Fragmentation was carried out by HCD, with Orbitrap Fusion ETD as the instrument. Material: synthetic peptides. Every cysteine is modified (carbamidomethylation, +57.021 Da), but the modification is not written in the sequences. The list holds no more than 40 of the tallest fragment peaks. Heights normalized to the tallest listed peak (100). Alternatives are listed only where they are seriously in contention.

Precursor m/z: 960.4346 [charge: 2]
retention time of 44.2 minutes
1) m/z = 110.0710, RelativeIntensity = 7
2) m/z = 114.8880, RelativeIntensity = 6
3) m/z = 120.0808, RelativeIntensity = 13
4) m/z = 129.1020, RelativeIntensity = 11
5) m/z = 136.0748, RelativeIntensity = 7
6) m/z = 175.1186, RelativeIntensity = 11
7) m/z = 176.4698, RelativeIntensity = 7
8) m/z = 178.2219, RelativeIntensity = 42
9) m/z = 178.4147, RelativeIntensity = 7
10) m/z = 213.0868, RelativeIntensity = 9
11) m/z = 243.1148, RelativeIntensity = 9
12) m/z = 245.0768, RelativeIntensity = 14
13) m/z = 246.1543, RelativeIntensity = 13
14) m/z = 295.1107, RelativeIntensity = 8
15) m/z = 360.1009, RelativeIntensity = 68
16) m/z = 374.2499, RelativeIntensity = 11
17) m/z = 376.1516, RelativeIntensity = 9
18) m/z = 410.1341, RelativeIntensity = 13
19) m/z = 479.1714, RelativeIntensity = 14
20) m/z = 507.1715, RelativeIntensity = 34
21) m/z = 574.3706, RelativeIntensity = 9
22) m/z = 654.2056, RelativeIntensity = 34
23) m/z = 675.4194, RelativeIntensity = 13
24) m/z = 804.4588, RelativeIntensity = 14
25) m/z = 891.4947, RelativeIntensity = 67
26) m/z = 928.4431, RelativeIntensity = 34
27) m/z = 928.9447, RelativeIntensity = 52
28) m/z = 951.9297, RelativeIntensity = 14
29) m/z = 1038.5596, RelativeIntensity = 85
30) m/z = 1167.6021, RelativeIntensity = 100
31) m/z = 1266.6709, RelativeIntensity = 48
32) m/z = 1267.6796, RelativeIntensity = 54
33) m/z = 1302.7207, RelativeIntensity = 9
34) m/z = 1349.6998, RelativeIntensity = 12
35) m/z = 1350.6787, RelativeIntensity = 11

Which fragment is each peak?
- 175.12: y1 +R
- 246.15: y2 +A
- 374.25: y3 +K
- 574.37: y5 +SL
- 675.42: y6 +T
- 804.46: y7 +E
- 891.49: y8 +S
- 1038.56: y9 +F
- 1167.60: y10 +E
- 1266.67: y11 +V
- 245.08: b2 +DE
- 360.10: b3 +D
- 507.17: b4 +F
- 654.21: b5 +M(+15.99)
- 1349.70: y12-CH4SO
- 479.17: a4
- 928.44: p-CH4SO++
- 951.93: p-NH3++
- 295.11: internal FM(+15.99)
- 376.15: internal M(+15.99)VE
- 410.13: internal DFM(+15.99)
- 120.08: F immonium
- 928.94: p-CH4SO++ iso1
- 1267.68: y11 iso1

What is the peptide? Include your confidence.
DEDFM(+15.99)VEFSETSLKAR
Probability correct: 99%
Lower-ranked matches: -

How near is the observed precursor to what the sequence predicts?
Since the calculated m/z is 960.4382, the error works out to -3.8 ppm.

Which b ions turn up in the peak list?
b2, b3, b4 and b5.

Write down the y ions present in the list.
y1, y2, y3, y5, y6, y7, y8, y9, y10 and y11.

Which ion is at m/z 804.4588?
The m/z 804.4588 peak is y7, meaning the last 7 residues (ETSLKAR), charge 1+.